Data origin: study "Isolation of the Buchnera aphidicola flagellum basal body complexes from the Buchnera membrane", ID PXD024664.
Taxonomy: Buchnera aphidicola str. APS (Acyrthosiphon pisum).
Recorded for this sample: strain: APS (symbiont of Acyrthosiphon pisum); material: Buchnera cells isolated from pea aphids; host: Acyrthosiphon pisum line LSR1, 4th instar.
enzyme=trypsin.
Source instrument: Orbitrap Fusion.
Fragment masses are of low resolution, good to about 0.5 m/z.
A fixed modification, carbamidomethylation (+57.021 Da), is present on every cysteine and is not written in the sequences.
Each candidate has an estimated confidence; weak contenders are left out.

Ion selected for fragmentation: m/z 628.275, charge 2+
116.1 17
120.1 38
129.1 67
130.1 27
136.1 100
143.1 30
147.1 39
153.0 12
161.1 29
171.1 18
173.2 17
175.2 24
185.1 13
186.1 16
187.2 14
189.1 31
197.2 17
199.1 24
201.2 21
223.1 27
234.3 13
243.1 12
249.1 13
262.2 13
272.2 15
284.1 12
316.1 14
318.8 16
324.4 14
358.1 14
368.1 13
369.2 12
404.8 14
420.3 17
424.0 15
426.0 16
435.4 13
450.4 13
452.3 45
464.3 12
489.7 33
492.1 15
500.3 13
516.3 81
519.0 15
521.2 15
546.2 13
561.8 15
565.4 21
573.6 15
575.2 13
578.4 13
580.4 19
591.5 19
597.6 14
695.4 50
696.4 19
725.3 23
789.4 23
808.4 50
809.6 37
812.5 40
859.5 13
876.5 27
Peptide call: ESYSCLPM(ox)PR
Match confidence: very likely, 95%
Modifications: oxidation on M8
Formula: C52H82N14O18S2
Share of listed intensity explained: 22%
Backbone bonds with an ion: 5 of 9
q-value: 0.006
Neutral mass: 1254.535 Da
Residues whose order the peaks leave open: E1-Y3, C5-L6, P7-M8
Peaks accounted for: 136.1 -> imm Y, 175.2 -> y1, 189.1 -> a2, 199.1 -> b2-H2O, 272.2 -> y2, 516.3 -> y4, 789.4 -> y6, 876.5 -> y7